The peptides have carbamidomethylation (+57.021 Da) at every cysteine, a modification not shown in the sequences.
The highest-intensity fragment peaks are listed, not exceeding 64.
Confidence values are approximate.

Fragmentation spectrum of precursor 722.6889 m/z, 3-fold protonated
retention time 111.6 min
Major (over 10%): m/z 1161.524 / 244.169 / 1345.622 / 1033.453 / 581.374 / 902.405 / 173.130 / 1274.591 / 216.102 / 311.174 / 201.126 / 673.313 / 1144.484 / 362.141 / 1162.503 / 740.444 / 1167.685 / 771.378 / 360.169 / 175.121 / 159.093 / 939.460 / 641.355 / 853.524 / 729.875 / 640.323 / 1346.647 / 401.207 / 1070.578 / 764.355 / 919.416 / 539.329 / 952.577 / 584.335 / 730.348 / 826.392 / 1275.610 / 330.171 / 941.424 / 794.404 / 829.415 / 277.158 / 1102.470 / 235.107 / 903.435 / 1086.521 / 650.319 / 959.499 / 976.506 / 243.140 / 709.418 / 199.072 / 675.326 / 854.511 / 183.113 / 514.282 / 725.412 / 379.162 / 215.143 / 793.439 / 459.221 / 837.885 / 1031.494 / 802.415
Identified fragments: y2 +PK = 244.17 | y5 +HMQ = 640.32 | y6 +M = 771.38 | y7 +M = 902.41 | y8 +M = 1033.45 | y9 +Q = 1161.52 | y10 +I = 1274.59 | y11 +A = 1345.62 | y11++ = 673.31 | y14++ +SEI = 837.89 | y15++ +Y = 919.42 | b2 +IS = 201.13 | y9-NH3 = 1144.48 | b2-H2O = 183.11 | b3-H2O = 311.17 | a2 = 173.13 | internal SQY = 379.16 | internal SEIA = 401.21
Call: ISQYSEIAIQMMMHMQPK - 99%
Modified residues: none
Chemical formula: C93H152N24O27S4
Monoisotopic mass: 2165.0142 Da
Error: +14.2 ppm
Intensity explained: 39%
Backbone bonds with an ion: 11 of 17
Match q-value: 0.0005
From protein: Prosaposin (PSAP, P07602)
Protein positions: 245-262
Taxon: Homo sapiens

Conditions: The sample analysed here came from Homo sapiens. Conditions of this sample: strain: HK-2; material: cells. The proteins were cleaved with trypsin. Data were collected with HCD fragmentation on Q Exactive.